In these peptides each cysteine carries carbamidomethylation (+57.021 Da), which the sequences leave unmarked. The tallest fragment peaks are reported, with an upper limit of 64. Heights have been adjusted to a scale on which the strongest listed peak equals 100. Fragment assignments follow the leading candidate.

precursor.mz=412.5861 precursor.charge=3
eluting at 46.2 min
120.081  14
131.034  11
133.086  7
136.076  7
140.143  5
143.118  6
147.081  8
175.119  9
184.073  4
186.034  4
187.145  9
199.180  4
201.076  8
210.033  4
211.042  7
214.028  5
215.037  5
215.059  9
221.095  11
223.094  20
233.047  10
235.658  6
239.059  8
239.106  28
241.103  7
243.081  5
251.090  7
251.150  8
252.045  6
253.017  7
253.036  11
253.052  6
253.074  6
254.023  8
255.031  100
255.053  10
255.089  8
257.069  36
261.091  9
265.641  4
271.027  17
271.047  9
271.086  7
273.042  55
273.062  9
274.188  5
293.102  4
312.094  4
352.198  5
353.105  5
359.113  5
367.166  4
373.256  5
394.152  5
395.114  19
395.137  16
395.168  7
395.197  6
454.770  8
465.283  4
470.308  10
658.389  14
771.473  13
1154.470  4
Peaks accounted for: y1 = 175.119, a2 = 187.145, y4++ = 235.658, y2 = 274.188, y3 = 373.256, y8++ = 454.770, b4 = 465.283, y4 = 470.308, y6 = 658.389, y7 = 771.473
Proposed peptide: LTIHLTSPVVR
Confidence: 90%
Mods: none | Chemical formula: C56H98N16O15 | Monoisotopic mass: 1234.7398 Da | Matched intensity: 12% | Protein's organism: Homo sapiens | Precursor neutral mass: 1234.736 Da | Cleavage: one end was not made by the enzyme | Order taken from the database: L1-I3, T6-S7

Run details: Sample from Homo sapiens. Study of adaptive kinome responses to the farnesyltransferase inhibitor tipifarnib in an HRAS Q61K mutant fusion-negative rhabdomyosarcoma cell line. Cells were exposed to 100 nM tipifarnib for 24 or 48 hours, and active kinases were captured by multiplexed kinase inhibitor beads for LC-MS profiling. Recorded for this sample: strain: SMS-CTR; material: rhabdomyosarcoma cell line; genotype: HRAS Q61K mutant; extract: multiplexed kinase inhibitor bead enrichment. Digested with trypsin. Instrument: Q Exactive HF; fragmentation: HCD.